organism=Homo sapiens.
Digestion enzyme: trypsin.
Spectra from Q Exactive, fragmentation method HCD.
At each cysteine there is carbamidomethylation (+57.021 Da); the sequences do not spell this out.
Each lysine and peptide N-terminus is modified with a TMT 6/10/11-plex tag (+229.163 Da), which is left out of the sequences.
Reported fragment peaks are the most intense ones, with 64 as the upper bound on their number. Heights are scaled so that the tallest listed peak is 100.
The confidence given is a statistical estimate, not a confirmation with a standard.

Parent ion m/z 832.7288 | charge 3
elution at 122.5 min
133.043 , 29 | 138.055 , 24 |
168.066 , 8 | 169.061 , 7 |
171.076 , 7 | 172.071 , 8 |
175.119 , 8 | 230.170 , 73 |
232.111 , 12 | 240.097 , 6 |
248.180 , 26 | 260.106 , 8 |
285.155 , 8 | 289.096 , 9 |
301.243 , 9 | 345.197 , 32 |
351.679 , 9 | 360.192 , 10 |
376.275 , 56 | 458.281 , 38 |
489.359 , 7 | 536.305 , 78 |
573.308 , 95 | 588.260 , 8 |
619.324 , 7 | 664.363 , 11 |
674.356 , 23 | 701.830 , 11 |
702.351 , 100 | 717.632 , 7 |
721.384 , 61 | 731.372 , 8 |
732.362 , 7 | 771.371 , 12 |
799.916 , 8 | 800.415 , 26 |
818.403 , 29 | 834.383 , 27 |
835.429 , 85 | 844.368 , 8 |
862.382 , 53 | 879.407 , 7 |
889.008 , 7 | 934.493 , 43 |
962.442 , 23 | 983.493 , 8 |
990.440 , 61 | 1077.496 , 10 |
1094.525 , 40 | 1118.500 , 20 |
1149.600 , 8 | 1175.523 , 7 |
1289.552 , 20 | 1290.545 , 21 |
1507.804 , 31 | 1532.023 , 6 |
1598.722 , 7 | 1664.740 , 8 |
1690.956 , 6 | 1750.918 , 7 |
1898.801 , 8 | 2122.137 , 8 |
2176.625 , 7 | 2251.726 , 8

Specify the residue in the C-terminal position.
The residue is lysine (K).

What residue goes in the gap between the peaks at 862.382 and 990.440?
Observed 128.058, residue mass 128.059, matched to glutamine (Q).

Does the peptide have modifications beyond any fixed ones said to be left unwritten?
No modifications to list.

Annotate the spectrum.
b4: 702.351
b3: 573.308
y5: 835.429
y2: 536.305
tag ion: 230.170
y4: 721.384
b6: 990.440
y1: 376.275
b5: 862.382
y6: 934.493
y7: 1094.525
b2: 458.281
b1: 345.197
y5-NH3: 818.403
immonium C(cam): 133.043
a5: 834.383
a4: 674.356
y14²⁺: 962.442
b9 isotope: 1290.545
b7: 1118.500
b9: 1289.552
int(CV-CO): 232.111
y3: 664.363
y7-NH3: 1077.496
int(CQ): 289.096
int(GN): 172.071
b5-H2O: 844.368
int(CV): 260.106
int(GNL): 285.155
b8: 1175.523

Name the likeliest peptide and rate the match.
DIDECQQGNLCVNGQCK
Probability: 99%

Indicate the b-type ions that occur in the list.
b1, b2, b3, b4, b5, b6, b7, b8 and b9.

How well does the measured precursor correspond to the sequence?
Referenced to the computed m/z of 832.7276, the error is +1.5 ppm.

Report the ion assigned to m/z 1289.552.
The peak at m/z 1289.552 is b9: the first 9 residues (DIDECQQGN), charge 1+.

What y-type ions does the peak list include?
y1, y2, y3, y4, y5, y6, y7 and y14.